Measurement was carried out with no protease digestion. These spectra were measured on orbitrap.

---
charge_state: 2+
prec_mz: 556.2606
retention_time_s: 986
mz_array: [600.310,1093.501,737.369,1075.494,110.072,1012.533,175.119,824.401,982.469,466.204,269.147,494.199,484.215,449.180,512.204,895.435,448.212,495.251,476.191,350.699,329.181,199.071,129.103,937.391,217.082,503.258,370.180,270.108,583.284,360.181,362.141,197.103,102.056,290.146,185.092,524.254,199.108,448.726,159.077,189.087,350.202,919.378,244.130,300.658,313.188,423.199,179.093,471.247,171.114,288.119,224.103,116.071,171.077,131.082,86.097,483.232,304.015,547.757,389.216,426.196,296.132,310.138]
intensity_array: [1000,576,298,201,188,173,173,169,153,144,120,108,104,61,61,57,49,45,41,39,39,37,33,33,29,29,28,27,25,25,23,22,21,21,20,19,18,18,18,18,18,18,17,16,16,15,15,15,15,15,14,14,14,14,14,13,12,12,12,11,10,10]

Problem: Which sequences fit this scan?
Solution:
  ESASHPNVDR (99%)

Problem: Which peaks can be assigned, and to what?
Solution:
ion	m/z
y5	600.310
y6	737.369
imm. H	110.072
y1	175.119
y7	824.401
y9	982.469
b5-H2O	494.199
a5	484.215
b5	512.204
y8	895.435
b2-H2O	199.071
b9	937.391
b2	217.082
y4	503.258
b3-H2O	270.108
y5-NH3	583.284
y6-H2O++	360.181
a1	102.056
y2	290.146
int(SA)	159.077
a2	189.087
y5++	300.658
b3	288.119
int(SA-CO)	131.082
y3	389.216
int(PNVD)	426.196
b6-H2O++	296.132

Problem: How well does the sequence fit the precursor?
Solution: +1.1 ppm, based on a calculated m/z of 556.2600.

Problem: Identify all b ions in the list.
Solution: b2, b3, b5 and b9.

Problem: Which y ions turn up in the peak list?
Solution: y1, y2, y3, y4, y5, y6, y7, y8 and y9.